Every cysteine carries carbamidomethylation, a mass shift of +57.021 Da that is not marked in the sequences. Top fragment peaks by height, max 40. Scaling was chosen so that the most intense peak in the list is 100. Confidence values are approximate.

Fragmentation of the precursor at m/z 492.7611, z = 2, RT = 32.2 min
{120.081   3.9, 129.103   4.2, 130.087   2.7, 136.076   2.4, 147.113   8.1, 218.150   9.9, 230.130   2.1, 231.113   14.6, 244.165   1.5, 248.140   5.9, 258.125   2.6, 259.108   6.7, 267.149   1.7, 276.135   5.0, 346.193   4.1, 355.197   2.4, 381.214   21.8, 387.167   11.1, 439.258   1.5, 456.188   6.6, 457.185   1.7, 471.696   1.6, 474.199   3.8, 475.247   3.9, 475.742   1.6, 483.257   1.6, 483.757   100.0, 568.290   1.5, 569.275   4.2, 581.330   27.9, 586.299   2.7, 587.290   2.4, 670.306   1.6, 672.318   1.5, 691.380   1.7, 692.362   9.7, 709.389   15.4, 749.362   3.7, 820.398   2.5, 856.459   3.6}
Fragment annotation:
147.113  y1 +K
218.150  y2 +A
381.214  y3 +Y
581.330  y5 +SI
709.389  y6 +Q
355.197  y6²⁺
856.459  y7 +F
276.135  b2 +QF
129.103  y1-H2O
130.087  y1-NH3
691.380  y6-H2O
692.362  y6-NH3
346.193  y6-H2O²⁺
258.125  b2-H2O
259.108  b2-NH3
387.167  b3-NH3
474.199  b4-NH3
586.299  b5-H2O
749.362  b6-H2O
820.398  b7-H2O
248.140  a2
483.757  precursor-H2O²⁺
120.081  imm. F
136.076  imm. Y
Candidate peptides: {"QFQSIYAK": 0.99}
Mods: none
Chemical formula: C46H69N11O13
Theoretical neutral mass: 983.5076 Da
Protein: Recoverin (RCVRN, P35243)
Organism: Homo sapiens
Precursor neutral mass: 983.508 Da
Order not fixed by the main ion series: S4-I5

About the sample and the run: The sample analysed here came from Homo sapiens. Fragmentation = HCD.